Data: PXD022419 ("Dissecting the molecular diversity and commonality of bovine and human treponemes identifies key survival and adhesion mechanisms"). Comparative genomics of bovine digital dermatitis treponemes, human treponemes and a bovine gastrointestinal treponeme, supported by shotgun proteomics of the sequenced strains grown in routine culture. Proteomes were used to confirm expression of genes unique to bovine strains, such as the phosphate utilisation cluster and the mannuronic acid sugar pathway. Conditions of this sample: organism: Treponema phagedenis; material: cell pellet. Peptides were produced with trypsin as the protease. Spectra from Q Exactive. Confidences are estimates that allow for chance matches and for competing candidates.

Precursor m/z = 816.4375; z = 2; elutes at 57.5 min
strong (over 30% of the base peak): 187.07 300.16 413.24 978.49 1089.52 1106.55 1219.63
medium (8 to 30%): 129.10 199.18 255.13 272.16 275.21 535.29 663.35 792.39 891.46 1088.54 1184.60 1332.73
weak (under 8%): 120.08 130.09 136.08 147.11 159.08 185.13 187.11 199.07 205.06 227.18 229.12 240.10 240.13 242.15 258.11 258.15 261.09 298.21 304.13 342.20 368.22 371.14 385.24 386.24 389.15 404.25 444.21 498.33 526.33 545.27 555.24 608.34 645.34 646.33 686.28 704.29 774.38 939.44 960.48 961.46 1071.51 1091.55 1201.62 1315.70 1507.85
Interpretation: DALLLQSVEQMEKK (0.99)
Elemental formula: C70H122N18O24S
Monoisotopic mass: 1630.8600 Da
Explained intensity: 90%
Bond coverage: 12 of 13
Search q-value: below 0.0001
Peak assignments:
  129.10 y1-H2O
  130.09 y1-NH3
  147.11 y1
  159.08 a2
  185.13 internal AL
  187.07 b2
  187.11 internal SV
  199.18 internal LL-CO
  227.18 internal LL
  229.12 internal VE
  240.10 internal EQ-H2O
  240.13 internal EK-H2O
  242.15 internal LQ
  258.11 internal EQ
  258.15 internal EK
  261.09 internal ME
  272.16 a3
  275.21 y2
  298.21 internal ALL
  300.16 b3
  371.14 internal EQM-H2O
  385.24 a4
  386.24 y3-H2O
  389.15 internal EQM
  404.25 y3
  413.24 b4
  444.21 internal QSVE
  498.33 a5
  526.33 b5
  535.29 y4
  545.27 y9-NH3++
  645.34 y5-H2O
  646.33 y5-NH3
  663.35 y5
  774.38 y6-H2O
  792.39 y6
  891.46 y7
  960.48 y8-H2O
  961.46 y8-NH3
  978.49 y8
  1088.54 y9-H2O
  1089.52 y9-NH3
  1106.55 y9
  1201.62 y10-H2O
  1219.63 y10
  1315.70 y11-NH3
  1332.73 y11